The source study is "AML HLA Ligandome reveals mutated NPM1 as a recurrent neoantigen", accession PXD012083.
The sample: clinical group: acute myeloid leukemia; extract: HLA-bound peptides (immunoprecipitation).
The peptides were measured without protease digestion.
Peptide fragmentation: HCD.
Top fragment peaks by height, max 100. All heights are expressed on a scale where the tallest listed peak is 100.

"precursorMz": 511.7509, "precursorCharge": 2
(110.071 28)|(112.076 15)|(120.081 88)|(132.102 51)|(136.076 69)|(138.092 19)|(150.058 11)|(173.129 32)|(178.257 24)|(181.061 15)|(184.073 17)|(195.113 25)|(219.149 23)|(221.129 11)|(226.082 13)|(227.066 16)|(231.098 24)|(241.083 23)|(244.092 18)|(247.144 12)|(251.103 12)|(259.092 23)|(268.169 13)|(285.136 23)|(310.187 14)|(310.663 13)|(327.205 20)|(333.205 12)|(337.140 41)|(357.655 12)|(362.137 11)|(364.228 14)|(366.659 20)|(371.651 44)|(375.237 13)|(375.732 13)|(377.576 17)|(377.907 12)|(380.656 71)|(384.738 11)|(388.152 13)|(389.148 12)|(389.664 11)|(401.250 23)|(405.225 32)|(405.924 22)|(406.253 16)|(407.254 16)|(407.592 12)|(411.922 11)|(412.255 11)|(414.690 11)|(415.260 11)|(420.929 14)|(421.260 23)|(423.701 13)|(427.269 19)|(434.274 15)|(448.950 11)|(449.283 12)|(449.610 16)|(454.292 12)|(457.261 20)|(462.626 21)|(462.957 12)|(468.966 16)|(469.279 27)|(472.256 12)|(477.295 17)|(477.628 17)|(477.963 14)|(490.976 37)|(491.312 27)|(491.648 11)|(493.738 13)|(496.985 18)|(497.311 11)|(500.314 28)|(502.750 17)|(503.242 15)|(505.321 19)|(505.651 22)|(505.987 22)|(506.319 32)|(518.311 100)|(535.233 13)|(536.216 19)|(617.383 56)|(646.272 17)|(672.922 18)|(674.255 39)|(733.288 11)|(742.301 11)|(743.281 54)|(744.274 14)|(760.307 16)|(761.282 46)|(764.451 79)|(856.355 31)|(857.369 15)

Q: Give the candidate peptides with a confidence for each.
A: QDYFHSIL (0.95)

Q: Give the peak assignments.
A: 132.102 y1, 469.279 y4, 244.092 b2, 389.664 b6++, 226.082 b2-H2O, 227.066 b2-NH3, 389.148 b3-H2O, 536.216 b4-H2O, 674.255 b5-NH3, 337.140 b5-H2O++, 760.307 b6-H2O, 761.282 b6-NH3, 380.656 b6-H2O++, 502.750 prec-H2O++, 503.242 prec-NH3++, 535.233 YFHS internal, 110.071 immonium H, 120.081 immonium F, 136.076 immonium Y

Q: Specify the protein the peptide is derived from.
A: Ubiquitin carboxyl-terminal hydrolase 8 (USP8, P40818), residues 83 to 90.

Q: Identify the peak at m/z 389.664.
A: Peak at m/z 389.664, assigned b6++: the first 6 residues (QDYFHS), charge 2+.